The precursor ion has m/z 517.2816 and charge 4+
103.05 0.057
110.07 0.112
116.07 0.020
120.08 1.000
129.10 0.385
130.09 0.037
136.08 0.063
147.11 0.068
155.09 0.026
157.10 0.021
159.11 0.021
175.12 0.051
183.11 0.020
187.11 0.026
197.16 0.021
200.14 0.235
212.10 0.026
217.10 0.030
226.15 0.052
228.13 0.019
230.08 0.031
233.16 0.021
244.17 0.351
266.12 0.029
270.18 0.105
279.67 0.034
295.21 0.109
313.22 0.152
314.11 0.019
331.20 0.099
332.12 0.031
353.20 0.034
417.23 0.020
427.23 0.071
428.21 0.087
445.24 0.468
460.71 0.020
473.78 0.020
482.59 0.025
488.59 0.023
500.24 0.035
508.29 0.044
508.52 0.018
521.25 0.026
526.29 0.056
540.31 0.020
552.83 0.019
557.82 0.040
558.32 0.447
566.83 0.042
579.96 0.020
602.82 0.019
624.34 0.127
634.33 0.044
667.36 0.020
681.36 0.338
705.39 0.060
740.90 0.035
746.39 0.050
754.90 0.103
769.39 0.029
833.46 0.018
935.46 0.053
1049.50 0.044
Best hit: AKLPNATHISVDNFLNSPK - 99%
Modified residues: none
Molecular formula: C92H148N26O28
Theoretical neutral mass: 2065.0956 Da
Error: +0.8 ppm
Ions assigned:
103.05 0.057 <n/a>
110.07 0.112 <immonium H>
116.07 0.020 <n/a>
120.08 1.000 <immonium F>
129.10 0.385 <y1-H2O>
130.09 0.037 <y1-NH3>
136.08 0.063 <n/a>
147.11 0.068 <y1>
155.09 0.026 <n/a>
157.10 0.021 <y3-H2O^2>
159.11 0.021 <int. SV-CO>
175.12 0.051 <n/a>
183.11 0.020 <b2-NH3>
187.11 0.026 <int. SV>
197.16 0.021 <n/a>
200.14 0.235 <b2>
212.10 0.026 <int. PN>
217.10 0.030 <n/a>
226.15 0.052 <y2-H2O>
228.13 0.019 <int. LN>
230.08 0.031 <int. DN>
233.16 0.021 <n/a>
244.17 0.351 <y2>
266.12 0.029 <n/a>
270.18 0.105 <n/a>
279.67 0.034 <y5^2>
295.21 0.109 <b3-H2O>
313.22 0.152 <b3>
314.11 0.019 <n/a>
331.20 0.099 <y3>
332.12 0.031 <n/a>
353.20 0.034 <y6^2>
417.23 0.020 <b8^2>
427.23 0.071 <y4-H2O>
428.21 0.087 <y4-NH3>
445.24 0.468 <y4>
460.71 0.020 <n/a>
473.78 0.020 <b9^2>
482.59 0.025 <n/a>
488.59 0.023 <n/a>
500.24 0.035 <n/a>
508.29 0.044 <b10-H2O^2>
508.52 0.018 <n/a>
521.25 0.026 <int. PNATH>
526.29 0.056 <n/a>
540.31 0.020 <y5-H2O>
552.83 0.019 <n/a>
557.82 0.040 <b11-H2O^2>
558.32 0.447 <y5>
566.83 0.042 <b11^2>
579.96 0.020 <n/a>
602.82 0.019 <n/a>
624.34 0.127 <b12^2>
634.33 0.044 <int. PNATHI>
667.36 0.020 <n/a>
681.36 0.338 <b13^2>
705.39 0.060 <y6>
740.90 0.035 <n/a>
746.39 0.050 <b14-NH3^2>
754.90 0.103 <b14^2>
769.39 0.029 <n/a>
833.46 0.018 <b8>
935.46 0.053 <n/a>
1049.50 0.044 <n/a>

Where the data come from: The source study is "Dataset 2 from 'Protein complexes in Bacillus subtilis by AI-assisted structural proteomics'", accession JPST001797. Species of origin: Bacillus subtilis subsp. subtilis str. 168. Conditions of this sample: strain: 168; material: cell debris (insoluble fraction); treatment: in-cell crosslinking with DSSO; fraction: SCX 14. Digestion of the proteins employed trypsin. Instrument: Q Exactive HF.